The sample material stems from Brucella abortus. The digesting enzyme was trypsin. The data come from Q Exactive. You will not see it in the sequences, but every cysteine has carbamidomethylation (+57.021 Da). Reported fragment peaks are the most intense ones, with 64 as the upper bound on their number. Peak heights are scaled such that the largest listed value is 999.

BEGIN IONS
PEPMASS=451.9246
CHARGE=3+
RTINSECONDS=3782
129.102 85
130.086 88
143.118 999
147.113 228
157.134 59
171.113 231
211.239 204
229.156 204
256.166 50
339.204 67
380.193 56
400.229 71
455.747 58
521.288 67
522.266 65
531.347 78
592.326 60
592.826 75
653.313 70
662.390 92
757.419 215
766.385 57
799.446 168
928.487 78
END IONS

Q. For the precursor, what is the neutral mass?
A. Computed: 1352.752 Da. Method: (m/z − 1.00728) × 3.

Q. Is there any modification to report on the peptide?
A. Nope.

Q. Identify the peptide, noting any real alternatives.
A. AVAAIEHMIASLK
Posterior probability: 0.99

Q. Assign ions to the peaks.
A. 129.102 [y1-H2O+]; 130.086 [y1-NH3+]; 143.118 [a2+]; 147.113 [y1+]; 171.113 [b2+]; 256.166 [AAI internal]; 380.193 [IEH internal]; 400.229 [y7++]; 455.747 [y8-H2O++]; 521.288 [y9++]; 531.347 [y5+]; 592.326 [y11++]; 592.826 [y11++ 13C]; 662.390 [y6+]; 799.446 [y7+]; 928.487 [y8+]

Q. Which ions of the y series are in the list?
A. y1, y5, y6, y7, y8, y9 and y11.

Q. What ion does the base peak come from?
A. m/z: 143.118 | Ion: a2+ | Description: the first 2 residues (AV), charge 1+, minus CO

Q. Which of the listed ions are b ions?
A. b2.